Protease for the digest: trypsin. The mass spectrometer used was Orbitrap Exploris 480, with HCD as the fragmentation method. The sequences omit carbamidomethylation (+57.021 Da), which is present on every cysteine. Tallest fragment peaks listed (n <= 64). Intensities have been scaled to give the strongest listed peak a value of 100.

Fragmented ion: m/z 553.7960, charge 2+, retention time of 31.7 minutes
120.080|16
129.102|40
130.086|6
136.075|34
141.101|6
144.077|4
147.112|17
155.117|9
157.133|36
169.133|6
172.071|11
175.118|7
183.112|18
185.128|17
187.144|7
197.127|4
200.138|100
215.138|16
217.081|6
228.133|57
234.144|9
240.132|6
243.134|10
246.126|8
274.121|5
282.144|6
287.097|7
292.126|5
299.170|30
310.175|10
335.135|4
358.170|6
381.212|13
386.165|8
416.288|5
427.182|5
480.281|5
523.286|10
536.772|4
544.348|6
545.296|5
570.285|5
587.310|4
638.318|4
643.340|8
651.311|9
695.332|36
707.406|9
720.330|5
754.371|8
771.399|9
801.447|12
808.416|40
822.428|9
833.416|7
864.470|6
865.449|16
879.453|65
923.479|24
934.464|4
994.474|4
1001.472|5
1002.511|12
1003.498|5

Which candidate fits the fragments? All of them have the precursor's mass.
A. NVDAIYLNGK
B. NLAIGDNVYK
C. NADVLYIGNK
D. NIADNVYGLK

The peptide is NLAIGDNVYK (B). b and y ions matched in the spectrum: 2 for A, 9 for B, 2 for C and 6 for D.

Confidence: 99%
Fragment assignments: 147.112 -> y1; 310.175 -> y2; 523.286 -> y4; 638.318 -> y5; 695.332 -> y6; 808.416 -> y7; 879.453 -> y8; 228.133 -> b2; 299.170 -> b3; 129.102 -> y1-H2O; 130.086 -> y1-NH3; 282.144 -> b3-NH3; 200.138 -> a2; 157.133 -> LA-CO internal; 185.128 -> LA internal; 287.097 -> GDN internal; 386.165 -> GDNV internal; 136.075 -> imm(Y)